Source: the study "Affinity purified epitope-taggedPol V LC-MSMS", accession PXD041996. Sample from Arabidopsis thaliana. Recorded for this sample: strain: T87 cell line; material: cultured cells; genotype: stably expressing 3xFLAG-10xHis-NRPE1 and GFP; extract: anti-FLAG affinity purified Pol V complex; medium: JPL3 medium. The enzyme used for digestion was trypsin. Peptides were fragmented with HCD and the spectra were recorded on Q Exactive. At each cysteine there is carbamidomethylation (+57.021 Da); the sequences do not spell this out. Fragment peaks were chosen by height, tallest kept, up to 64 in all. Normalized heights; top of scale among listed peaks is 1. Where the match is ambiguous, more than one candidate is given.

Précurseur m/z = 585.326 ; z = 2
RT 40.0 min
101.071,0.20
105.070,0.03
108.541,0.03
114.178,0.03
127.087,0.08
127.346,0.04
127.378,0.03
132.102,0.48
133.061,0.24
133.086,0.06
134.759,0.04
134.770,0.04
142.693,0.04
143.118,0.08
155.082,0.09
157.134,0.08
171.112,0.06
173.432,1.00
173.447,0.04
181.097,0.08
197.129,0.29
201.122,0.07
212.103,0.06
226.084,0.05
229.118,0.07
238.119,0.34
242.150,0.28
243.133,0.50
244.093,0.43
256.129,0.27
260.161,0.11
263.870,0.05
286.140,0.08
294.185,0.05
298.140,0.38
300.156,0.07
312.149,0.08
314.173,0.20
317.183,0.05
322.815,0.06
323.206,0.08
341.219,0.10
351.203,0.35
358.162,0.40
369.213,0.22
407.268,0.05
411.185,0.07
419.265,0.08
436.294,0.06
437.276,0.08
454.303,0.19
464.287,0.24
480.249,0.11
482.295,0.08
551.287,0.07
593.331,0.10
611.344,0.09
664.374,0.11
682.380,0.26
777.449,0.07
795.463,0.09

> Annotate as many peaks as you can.
y1 at 132.102, y2 at 260.161, b2 at 155.082, b3 at 256.129, b4 at 369.213, b5 at 482.295, b6 at 611.344, b7 at 682.380, b8 at 795.463, y2-18 at 242.150, y2-17 at 243.133, y3-17 at 358.162, b3-18 at 238.119, b4-18 at 351.203, b5-18 at 464.287, b6-18 at 593.331, b7-18 at 664.374, b8-18 at 777.449, a2 at 127.087, a4 at 341.219, a5 at 454.303, internal-LD-28 at 201.122, internal-LD at 229.118, internal-DQ at 244.093, internal-ALD at 300.156, internal-LEA at 314.173, imm Q at 101.071

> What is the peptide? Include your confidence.
GPTLLEALDQI - 99%

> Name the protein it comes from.
Elongation factor 1-alpha 1 (A1, P0DH99), residues 213 to 223; the same sequence is also encoded elsewhere (other genes: 3).

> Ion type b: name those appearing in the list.
b2, b3, b4, b5, b6, b7 and b8.

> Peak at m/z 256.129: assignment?
The ion b3 accounts for m/z 256.129: the first 3 residues (GPT), charge 1+.